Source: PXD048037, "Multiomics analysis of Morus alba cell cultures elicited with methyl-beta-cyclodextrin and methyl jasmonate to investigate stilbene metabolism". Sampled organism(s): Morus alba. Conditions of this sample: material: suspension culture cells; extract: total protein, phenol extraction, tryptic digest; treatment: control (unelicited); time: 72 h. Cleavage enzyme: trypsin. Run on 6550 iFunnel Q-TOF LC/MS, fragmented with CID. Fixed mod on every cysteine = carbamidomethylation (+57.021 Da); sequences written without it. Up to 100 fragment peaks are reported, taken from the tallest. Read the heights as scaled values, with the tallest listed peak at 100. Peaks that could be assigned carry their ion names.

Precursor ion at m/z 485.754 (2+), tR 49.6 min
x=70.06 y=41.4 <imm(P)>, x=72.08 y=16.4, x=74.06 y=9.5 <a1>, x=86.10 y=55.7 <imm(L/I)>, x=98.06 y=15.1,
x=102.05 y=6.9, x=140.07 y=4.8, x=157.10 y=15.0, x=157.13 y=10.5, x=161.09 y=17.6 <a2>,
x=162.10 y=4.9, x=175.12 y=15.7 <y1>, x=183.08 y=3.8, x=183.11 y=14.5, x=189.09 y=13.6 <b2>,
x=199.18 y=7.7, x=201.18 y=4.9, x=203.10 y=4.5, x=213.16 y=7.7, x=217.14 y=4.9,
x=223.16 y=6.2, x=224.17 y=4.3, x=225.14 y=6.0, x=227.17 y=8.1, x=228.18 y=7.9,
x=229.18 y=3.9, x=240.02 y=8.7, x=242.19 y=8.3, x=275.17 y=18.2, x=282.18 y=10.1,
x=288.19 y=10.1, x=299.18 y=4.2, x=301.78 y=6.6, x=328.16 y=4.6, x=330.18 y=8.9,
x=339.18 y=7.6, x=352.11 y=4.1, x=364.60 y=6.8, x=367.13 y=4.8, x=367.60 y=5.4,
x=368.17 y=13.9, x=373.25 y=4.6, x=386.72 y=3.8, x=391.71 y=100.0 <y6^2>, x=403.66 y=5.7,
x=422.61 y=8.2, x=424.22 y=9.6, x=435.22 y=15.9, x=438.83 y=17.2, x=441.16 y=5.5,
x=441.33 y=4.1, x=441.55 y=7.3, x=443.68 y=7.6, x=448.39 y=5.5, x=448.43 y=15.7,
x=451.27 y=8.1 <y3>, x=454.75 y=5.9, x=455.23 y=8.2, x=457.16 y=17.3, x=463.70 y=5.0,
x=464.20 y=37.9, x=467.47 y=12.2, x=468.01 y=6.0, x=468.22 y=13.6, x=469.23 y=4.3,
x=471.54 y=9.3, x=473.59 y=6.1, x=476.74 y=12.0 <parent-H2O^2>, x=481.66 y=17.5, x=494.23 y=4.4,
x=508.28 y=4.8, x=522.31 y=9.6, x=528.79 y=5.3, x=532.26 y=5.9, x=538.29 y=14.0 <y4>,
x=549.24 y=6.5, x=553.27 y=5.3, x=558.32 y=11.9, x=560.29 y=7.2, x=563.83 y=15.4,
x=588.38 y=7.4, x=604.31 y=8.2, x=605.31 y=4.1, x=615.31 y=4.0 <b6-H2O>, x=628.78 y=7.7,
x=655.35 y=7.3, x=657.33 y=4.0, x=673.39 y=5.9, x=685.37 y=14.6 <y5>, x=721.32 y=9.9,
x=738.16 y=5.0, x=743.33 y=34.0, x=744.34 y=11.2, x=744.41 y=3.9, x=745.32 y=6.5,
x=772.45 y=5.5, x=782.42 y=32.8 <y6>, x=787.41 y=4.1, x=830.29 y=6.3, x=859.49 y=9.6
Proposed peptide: TSPFSLYR [firm]
Modifications: none
Elemental formula: C45H67N11O13
Cleavages seen: 5 of 7
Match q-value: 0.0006
From protein: argininosuccinate synthase (L484_002180, W9S1K2)
Protein positions: 366-373
Order not shown by the fragments: T1-S2, L6-Y7